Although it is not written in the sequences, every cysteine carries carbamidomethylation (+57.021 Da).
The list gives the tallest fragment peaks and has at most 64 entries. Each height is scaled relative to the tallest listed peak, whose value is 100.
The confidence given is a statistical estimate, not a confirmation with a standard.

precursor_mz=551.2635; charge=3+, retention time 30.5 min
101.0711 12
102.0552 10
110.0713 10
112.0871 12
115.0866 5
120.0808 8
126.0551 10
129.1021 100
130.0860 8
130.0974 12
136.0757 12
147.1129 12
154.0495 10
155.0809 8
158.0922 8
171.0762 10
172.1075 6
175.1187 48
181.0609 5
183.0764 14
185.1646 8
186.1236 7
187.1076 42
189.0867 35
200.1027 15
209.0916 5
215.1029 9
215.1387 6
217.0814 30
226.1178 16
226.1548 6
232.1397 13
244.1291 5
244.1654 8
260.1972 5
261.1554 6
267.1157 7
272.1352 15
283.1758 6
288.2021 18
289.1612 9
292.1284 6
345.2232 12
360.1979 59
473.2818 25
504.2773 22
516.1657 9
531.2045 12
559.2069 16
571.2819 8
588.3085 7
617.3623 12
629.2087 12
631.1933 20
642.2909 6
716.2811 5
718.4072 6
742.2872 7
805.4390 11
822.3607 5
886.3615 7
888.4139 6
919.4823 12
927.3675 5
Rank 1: SEADSDKNSTISELR (prob. 0.99)
Formula: C65H110N20O30
Calculated mass: 1650.7697 Da
Protein match: Desmoplakin (Dsp, E9Q557)
Protein's organism: Mus musculus
Observed mass: 1650.769 Da
Residues the ladder does not order: S1-E2, A3-K7, S12-E13
Peak assignments: 102.06: immonium E, 112.09: immonium R-NH3, 158.09: y1-NH3, 175.12: y1, 189.09: a2, 217.08: b2, 244.13: y4-NH3²⁺, 288.20: y2, 504.28: y4, 617.36: y5, 718.41: y6, 805.44: y7, 919.48: y8

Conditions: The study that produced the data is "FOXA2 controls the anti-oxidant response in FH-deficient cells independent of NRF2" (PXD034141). The biological material was derived from Mus musculus. Peptides were generated by digestion with trypsin. How were the spectra acquired? On Q Exactive HF, using HCD.